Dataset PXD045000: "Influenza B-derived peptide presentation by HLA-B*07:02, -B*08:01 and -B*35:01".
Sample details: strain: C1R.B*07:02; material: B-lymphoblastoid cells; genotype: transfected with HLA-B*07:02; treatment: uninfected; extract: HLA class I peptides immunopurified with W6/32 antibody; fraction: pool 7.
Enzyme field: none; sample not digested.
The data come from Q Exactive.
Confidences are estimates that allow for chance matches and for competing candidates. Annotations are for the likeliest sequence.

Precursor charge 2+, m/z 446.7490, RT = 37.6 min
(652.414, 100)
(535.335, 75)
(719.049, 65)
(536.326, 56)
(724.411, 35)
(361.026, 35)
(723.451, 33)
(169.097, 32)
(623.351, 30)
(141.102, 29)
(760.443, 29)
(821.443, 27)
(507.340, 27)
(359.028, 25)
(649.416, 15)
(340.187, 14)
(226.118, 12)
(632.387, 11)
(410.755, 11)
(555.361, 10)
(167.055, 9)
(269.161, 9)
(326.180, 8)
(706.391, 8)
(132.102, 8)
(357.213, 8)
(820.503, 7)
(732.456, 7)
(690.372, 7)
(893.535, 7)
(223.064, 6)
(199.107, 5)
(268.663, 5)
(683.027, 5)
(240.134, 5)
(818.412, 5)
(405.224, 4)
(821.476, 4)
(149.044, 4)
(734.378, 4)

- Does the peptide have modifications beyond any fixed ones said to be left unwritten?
  No.

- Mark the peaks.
  132.102 -> y1+, 141.102 -> a2+, 169.097 -> b2+, 268.663 -> y5++, 269.161 -> y2+, 326.180 -> y3+, 405.224 -> int. PLGH, 623.351 -> y6+, 706.391 -> y7-H2O+, 821.443 -> y8+

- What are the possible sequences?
  1) APTSPLGHL [99%]

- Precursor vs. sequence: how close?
  From the calculated m/z, 446.7480, an error of +2.3 ppm follows.

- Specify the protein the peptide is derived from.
  Dynamin-binding protein (DNMBP, Q6XZF7), residues 356 to 364.

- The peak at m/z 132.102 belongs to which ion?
  The peak at m/z 132.102 is y1+: the last residue (L), charge 1+.